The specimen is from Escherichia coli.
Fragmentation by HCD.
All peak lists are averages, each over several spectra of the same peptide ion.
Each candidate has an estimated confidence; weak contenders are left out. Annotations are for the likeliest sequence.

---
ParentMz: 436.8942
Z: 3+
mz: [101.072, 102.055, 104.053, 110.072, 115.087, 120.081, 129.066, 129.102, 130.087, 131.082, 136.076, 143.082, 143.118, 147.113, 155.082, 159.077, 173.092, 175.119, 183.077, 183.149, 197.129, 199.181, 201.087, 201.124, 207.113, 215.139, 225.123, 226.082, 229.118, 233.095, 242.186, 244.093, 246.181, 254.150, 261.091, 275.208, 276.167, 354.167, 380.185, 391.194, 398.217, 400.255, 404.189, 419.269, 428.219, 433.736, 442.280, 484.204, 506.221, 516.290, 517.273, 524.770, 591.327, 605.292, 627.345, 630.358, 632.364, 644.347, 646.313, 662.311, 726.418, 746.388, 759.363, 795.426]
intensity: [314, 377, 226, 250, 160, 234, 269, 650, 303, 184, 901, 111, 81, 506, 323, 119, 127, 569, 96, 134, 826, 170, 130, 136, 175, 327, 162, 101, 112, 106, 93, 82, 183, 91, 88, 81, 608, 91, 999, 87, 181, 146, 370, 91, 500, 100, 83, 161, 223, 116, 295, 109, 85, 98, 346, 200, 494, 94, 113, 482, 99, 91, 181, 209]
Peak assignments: 136.076 immonium Y, 129.102 y1-H2O, 147.113 y1, 632.364 y5, 102.055 a1, 215.139 a2, 130.087 y1-NH3, 795.426 y6, 398.217 y6++, 225.123 b2-H2O, 524.770 y9-H2O++, 433.736 y7++, 354.167 b3-H2O, 275.208 y2
Call: EIEAAYN[Deamidated]ELKK
Match confidence: 0.99
Mods: deamidation on N7
Calculated mass: 1307.6609 Da
Matched intensity: 29%
Bond coverage: 5 of 10
Source protein: Spermidine/putrescine-binding periplasmic protein (potD, P0AFK9)
Residues: 191-201
Taxon: Escherichia coli
Order taken from the database: E1-A4, N7-L9